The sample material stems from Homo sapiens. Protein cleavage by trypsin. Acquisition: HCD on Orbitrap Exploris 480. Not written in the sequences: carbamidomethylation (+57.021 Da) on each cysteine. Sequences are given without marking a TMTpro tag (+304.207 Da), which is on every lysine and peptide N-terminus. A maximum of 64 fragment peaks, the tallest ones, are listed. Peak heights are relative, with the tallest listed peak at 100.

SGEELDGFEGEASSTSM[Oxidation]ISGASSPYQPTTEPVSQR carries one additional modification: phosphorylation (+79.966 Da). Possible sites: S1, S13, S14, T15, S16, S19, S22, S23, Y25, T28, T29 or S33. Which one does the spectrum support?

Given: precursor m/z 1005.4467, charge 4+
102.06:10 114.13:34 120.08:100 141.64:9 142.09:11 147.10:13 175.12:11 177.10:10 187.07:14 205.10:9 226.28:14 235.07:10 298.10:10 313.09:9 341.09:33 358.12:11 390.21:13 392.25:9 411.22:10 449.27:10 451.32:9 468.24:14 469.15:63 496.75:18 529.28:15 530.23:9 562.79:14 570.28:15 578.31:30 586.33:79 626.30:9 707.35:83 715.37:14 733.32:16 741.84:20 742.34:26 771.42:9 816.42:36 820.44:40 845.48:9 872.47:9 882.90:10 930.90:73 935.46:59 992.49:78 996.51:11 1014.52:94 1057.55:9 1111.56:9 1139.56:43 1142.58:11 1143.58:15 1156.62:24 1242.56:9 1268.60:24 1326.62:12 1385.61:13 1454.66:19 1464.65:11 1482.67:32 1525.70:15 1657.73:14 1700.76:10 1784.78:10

When tested against y12 2+ at 741.84, y11 at 1385.61 and y12 at 1482.67, the placement at Y25 holds and the placement at S23 does not. When tested against y12 2+ at 741.84, y11 at 1385.61 and y12 at 1482.67, the placement at Y25 holds and the placement at S22 does not. Supporting ion data: y9 at 1014.52 and y10 at 1142.58. Fit: Y25, not T28. Assigned site Y25: SGEELDGFEGEASSTSM[Oxidation]ISGASSPY[Phospho]QPTTEPVSQR.

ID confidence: high, 99%
Annotation:
  102.06 imm(E)
  120.08 imm(F)
  175.12 y1
  177.10 internal GF-CO
  187.07 internal GE
  205.10 internal GF
  235.07 internal SM[Oxidation]
  313.09 internal PY[Phospho]-CO
  341.09 internal PY[Phospho]
  390.21 y3
  392.25 b1
  449.27 b2
  469.15 internal PY[Phospho]Q
  562.79 y10-H2O 2+
  578.31 b3
  586.33 y5
  707.35 b4
  715.37 y6
  733.32 y12-NH3 2+
  741.84 y12 2+
  742.34 y12 2+ iso1
  816.42 y7
  820.44 b5
  935.46 b6
  992.49 b7
  996.51 y9-H2O
  1014.52 y9
  1111.56 a8
  1139.56 b8
  1142.58 y10
  1143.58 y10 iso1
  1268.60 b9
  1385.61 y11
  1454.66 b11
  1464.65 y12-H2O
  1482.67 y12
  1525.70 b12
  1784.78 y16